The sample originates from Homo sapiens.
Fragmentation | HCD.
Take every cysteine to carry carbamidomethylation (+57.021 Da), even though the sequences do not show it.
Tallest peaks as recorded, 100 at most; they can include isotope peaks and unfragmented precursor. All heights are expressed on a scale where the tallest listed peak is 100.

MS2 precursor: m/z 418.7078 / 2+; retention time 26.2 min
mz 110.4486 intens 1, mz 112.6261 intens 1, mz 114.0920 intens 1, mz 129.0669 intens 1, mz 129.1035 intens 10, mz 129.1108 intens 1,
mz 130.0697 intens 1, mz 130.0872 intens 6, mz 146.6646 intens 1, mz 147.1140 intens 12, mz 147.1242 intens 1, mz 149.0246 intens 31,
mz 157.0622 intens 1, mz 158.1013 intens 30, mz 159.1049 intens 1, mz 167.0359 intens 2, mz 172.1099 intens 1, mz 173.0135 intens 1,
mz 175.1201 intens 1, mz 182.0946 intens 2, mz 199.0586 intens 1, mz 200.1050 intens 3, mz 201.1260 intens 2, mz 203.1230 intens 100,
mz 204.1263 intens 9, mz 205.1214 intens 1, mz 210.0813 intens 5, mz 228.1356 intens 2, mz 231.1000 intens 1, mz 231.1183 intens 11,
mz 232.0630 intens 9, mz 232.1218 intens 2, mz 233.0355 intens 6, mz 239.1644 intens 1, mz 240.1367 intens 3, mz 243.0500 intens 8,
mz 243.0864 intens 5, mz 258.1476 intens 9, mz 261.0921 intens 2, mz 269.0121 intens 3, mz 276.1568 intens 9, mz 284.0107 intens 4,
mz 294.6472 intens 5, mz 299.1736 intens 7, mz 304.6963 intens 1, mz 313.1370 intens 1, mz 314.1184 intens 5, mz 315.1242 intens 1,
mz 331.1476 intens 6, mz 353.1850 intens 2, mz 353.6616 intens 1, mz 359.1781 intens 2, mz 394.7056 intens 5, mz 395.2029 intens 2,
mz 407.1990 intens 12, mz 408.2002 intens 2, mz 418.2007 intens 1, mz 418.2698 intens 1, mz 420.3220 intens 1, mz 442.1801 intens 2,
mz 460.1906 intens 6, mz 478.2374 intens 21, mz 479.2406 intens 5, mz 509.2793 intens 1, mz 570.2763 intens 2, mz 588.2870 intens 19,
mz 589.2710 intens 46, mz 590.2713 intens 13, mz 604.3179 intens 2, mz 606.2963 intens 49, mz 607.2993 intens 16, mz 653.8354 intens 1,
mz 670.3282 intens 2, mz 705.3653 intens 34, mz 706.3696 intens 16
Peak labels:
| m/z | ion |
|---|---|
| 129.1035 | y1-18 |
| 130.0872 | y1-17 |
| 147.1140 | y1 |
| 172.1099 | internal QA-28 |
| 200.1050 | internal QA |
| 203.1230 | a2 |
| 204.1263 | a2 iso1 |
| 228.1356 | internal VQ |
| 231.1183 | b2 |
| 232.1218 | b2 iso1 |
| 258.1476 | y2-18 |
| 261.0921 | internal ME |
| 276.1568 | y2 |
| 294.6472 | y5-18^2+ |
| 299.1736 | internal VQA |
| 331.1476 | internal QAM |
| 353.1850 | y6^2+ |
| 359.1781 | b3 |
| 407.1990 | y3 |
| 408.2002 | y3 iso1 |
| 460.1906 | internal QAME |
| 478.2374 | y4 |
| 479.2406 | y4 iso1 |
| 588.2870 | y5-18 |
| 589.2710 | y5-17 |
| 590.2713 | y5-17 iso1 |
| 606.2963 | y5 |
| 607.2993 | y5 iso1 |
| 705.3653 | y6 |
| 706.3696 | y6 iso1 |
Best match: MVQAMEK, probability 99%
Modifications: none
Chemical formula: C34H61N9O11S2
Calculated mass: 835.3932 Da
Intensity explained: 74%
Cleavages seen: 6 of 6
Species: Homo sapiens